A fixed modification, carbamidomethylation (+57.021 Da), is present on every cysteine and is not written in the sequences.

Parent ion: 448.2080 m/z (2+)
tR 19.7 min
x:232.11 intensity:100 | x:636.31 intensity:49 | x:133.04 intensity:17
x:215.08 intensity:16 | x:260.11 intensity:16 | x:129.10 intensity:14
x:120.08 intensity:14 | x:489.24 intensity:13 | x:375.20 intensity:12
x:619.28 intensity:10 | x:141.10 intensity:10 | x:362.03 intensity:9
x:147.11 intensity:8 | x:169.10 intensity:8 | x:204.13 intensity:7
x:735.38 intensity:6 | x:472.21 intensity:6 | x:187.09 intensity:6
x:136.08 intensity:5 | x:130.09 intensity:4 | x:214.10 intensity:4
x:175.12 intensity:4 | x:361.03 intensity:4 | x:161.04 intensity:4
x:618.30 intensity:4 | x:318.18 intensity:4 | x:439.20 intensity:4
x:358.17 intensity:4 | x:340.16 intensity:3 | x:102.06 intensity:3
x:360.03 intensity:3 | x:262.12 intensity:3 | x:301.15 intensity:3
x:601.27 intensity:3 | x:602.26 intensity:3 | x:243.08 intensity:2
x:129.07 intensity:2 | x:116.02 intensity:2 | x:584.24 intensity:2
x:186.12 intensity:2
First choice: CVFNGNGK
Certainty: almost certain, 99%
Mods: only the fixed ones
Elemental formula: C37H58N12O12S
Calculated monoisotopic mass: 894.4018 Da
Mass error: -0.4 ppm
Intensity explained: 74%
Bonds covered: 7 of 7
Precursor neutral mass: 894.401 Da
Peak labels: 147.11 [y1]; 204.13 [y2]; 318.18 [y3]; 375.20 [y4]; 489.24 [y5]; 636.31 [y6]; 735.38 [y7]; 260.11 [b2]; 129.10 [y1-H2O]; 130.09 [y1-NH3]; 186.12 [y2-H2O]; 301.15 [y3-NH3]; 358.17 [y4-NH3]; 472.21 [y5-NH3]; 619.28 [y6-NH3]; 133.04 [a1]; 232.11 [a2]; 262.12 [internal FN]; 120.08 [immonium F]

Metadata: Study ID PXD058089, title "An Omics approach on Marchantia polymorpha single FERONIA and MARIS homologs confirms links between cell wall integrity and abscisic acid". Species of origin: Marchantia polymorpha. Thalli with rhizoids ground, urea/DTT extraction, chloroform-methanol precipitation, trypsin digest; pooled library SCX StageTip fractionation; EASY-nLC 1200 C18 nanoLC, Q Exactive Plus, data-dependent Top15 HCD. Sample conditions: run type: fraction series; material: thallus with rhizoids; pooled conditions: Tak-1, Tak-2, Mpfer-1, Mpmri-1; extract: strong cation exchange fractionation; fraction: SCX fraction 7. enzyme=trypsin. Mass spectrometer Q Exactive Plus, fragmentation HCD.